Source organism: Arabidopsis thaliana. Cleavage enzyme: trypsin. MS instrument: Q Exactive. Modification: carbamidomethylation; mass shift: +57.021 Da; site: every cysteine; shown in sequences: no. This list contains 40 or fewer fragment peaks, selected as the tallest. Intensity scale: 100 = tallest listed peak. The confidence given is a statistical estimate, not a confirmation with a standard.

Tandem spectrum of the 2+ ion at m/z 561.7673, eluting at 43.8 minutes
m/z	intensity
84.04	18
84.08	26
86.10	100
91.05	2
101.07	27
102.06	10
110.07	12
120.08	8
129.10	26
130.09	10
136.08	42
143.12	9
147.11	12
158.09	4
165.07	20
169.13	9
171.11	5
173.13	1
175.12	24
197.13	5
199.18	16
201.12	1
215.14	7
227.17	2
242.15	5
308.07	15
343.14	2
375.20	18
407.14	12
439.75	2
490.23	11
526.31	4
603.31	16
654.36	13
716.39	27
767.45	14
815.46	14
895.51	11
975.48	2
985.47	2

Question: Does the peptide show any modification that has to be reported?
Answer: Yes, it has oxidation on M1.

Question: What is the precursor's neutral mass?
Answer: 1121.520 Da, found by subtracting 1.00728 from the m/z and multiplying the difference by 2.

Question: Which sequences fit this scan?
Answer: M(ox)CVLLDAER (high)

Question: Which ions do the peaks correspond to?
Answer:
84.04 immonium E-H2O
86.10 immonium L/I
102.06 immonium E
158.09 y1-NH3
175.12 y1
199.18 int LL-CO
227.17 int LL
308.07 b2
343.14 b3-CH4SO
375.20 y3
407.14 b3
490.23 y4
603.31 y5
716.39 y6
815.46 y7
975.48 y8

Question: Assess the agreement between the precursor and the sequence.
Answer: The theoretical m/z is 561.7677, which gives an error of -0.8 ppm.